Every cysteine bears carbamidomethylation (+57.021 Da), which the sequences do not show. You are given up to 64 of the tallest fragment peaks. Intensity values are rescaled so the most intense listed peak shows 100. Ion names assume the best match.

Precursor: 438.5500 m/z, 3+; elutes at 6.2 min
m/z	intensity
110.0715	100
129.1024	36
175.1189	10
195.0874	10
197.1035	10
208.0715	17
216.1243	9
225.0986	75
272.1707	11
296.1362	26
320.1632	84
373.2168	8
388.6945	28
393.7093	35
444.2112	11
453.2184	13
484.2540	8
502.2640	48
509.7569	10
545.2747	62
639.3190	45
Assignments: 175.1189 y1 +R | 272.1707 y2 +P | 373.2168 y3 +T | 502.2640 y4 +E | 639.3190 y5 +H | 320.1632 y5(2+) | 388.6945 y6(2+) +H | 453.2184 y7(2+) +E | 509.7569 y8(2+) +I | 545.2747 y9(2+) +A | 225.0986 b2 +SH | 296.1362 b3 +A | 484.2540 y4-H2O | 444.2112 y7-H2O(2+) | 197.1035 a2 | 110.0715 H immonium
Shortlist: {"SHAIEHHETPR": "99%"}
Modified residues: none | Chemical formula: C55H84N20O18 | Theoretical neutral mass: 1312.6272 Da | Intensity explained: 84% | Bonds covered: 9 of 10 | Species: Nasonia vitripennis

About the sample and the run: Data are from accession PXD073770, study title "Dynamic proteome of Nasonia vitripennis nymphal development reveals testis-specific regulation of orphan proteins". The sample material stems from Nasonia vitripennis. Cleavage enzyme: trypsin. The measurements were made on Q Exactive HF.